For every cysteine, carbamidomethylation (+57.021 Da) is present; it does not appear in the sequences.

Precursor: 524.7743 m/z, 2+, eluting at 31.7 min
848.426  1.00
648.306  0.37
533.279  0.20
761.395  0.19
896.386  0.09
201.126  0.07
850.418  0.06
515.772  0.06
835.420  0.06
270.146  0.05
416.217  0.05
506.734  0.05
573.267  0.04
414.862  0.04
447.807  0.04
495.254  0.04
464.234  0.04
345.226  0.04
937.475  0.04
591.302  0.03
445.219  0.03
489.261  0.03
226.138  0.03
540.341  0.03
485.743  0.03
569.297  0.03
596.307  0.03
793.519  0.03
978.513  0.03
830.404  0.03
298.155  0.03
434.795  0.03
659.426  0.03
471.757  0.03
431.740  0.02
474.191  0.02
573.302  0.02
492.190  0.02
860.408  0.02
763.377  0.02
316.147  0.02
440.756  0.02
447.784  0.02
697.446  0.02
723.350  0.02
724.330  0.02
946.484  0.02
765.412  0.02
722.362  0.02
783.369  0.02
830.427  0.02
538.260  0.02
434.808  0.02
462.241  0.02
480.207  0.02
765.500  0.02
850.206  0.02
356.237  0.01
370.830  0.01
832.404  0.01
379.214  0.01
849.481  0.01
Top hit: TVSLDAWTR
Reliability: very high, 99%
Modifications: none
Monoisotopic mass: 1047.5349 Da
Precursor mass error: -0.8 ppm
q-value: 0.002
Protein match: TonB-dependent receptor (CCNA_03023, A0A0H3CAJ6)
Protein positions: 654-662
Organism: Caulobacter vibrioides
Measured neutral mass: 1047.534 Da
Residues whose order the peaks leave open: T1-V2, W7-R9
Annotation: 462.241: y3+, 533.279: y4+, 648.306: y5+, 761.395: y6+, 848.426: y7+, 201.126: b2+, 445.219: y3-NH3+, 316.147: y5-NH3++, 830.427: y7-H2O+, 270.146: b3-H2O+, 569.297: b6-H2O+, 515.772: parent-H2O++

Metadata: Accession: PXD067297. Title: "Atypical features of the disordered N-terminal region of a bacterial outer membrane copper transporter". Material from Caulobacter vibrioides NA1000 was analysed. Sample conditions: strain: NA1000; medium: PYE. Enzymatic digestion was performed using trypsin. Which instrument? timsTOF Pro.